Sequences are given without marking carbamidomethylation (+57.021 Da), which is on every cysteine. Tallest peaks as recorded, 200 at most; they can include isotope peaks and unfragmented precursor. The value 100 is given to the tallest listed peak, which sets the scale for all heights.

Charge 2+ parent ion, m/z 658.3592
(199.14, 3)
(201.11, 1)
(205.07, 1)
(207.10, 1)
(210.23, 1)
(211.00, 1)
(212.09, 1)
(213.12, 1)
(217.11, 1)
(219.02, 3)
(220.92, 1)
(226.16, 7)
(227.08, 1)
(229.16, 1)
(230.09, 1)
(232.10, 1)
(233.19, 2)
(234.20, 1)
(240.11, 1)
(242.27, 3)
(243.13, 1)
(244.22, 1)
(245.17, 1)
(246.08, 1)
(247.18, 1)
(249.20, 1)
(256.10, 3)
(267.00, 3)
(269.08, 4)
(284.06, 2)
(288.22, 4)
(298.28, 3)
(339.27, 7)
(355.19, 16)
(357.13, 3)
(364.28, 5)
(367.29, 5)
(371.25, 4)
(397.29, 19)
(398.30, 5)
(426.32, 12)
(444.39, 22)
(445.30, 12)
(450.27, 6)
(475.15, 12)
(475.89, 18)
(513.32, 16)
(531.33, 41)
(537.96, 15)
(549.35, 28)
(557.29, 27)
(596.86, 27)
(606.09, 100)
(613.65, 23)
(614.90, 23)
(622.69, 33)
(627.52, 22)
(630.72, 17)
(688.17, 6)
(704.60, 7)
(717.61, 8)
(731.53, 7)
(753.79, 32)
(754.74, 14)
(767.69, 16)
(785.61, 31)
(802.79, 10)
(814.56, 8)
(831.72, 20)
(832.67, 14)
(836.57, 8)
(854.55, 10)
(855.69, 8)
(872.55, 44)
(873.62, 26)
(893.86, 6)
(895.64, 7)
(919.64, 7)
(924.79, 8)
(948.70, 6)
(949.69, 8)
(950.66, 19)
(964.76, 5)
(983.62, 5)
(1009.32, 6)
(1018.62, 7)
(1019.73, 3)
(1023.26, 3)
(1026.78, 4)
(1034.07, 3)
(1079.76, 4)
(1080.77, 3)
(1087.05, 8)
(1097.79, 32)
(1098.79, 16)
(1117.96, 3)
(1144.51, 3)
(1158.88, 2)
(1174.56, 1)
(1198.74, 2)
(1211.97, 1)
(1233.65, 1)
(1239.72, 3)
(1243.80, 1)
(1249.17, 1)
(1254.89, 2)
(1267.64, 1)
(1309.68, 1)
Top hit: SPIVSTSLSPQLS
Estimated confidence: near certain
Modified residues: none | Error: +0.6 ppm | Cleavages seen: 6 of 12 | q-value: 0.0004 | Neutral mass: 1314.704 Da | Residues the ladder does not order: S1-I3, S5-T6, S7-L8, P10-Q11, L12-S13
Fragment annotation:
b9: 872.55
y5: 531.33
b11: 1097.79
b8: 785.61
b9 M+1: 873.62
y6-17: 627.52
y4: 444.39
b4: 397.29
b11 M+1: 1098.79
y5-18: 513.32
y4-18: 426.32
b9-18: 854.55
y8-18: 814.56
y7: 731.53
y9: 919.64
y10: 1018.62
b4 M+1: 398.30
b11-18: 1079.76
b3: 298.28
y10 M+1: 1019.73

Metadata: The material is from Populus tremula x Populus alba. Conditions of this sample: strain: INRA 717-1B4; material: leaf; extract: chitin bead affinity pull-down, SDS-PAGE gel slice in-gel tryptic digest. Proteolytic enzyme: trypsin. Measured on LTQ Orbitrap Velos. Fragment m/z values are accurate only to about 0.5.